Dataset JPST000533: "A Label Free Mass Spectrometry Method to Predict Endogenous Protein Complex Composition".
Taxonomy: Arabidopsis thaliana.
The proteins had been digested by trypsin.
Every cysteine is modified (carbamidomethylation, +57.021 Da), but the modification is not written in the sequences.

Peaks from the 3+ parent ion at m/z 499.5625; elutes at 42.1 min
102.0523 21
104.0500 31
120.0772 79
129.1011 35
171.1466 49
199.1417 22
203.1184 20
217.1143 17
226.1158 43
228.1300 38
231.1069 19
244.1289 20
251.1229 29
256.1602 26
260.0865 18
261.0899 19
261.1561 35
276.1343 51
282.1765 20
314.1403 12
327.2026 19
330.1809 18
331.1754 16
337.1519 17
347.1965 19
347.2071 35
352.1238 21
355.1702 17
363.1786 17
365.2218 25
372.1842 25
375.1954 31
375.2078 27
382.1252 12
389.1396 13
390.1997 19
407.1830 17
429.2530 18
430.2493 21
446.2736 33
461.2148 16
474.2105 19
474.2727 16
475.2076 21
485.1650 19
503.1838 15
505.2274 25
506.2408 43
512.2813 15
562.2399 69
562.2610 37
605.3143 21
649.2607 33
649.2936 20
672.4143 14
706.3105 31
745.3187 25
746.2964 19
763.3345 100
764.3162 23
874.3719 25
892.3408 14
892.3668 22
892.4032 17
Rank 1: VVGAFMEGGSGDENK (99%)
Share of listed intensity explained: 33% | Cleavages seen: 9 of 14
Labelled peaks:
* 763.3345 = y8
* 276.1343 = int GAF
* 171.1466 = a2
* 129.1011 = y1-H2O
* 261.1561 = y2
* 706.3105 = y7
* 505.2274 = y4
* 745.3187 = y8-H2O
* 372.1842 = y3-H2O
* 199.1417 = b2
* 892.3668 = y9
* 605.3143 = b6
* 244.1289 = y2-NH3
* 327.2026 = b4
* 390.1997 = y3
* 746.2964 = y8-NH3
* 260.0865 = int SGD
* 474.2727 = b5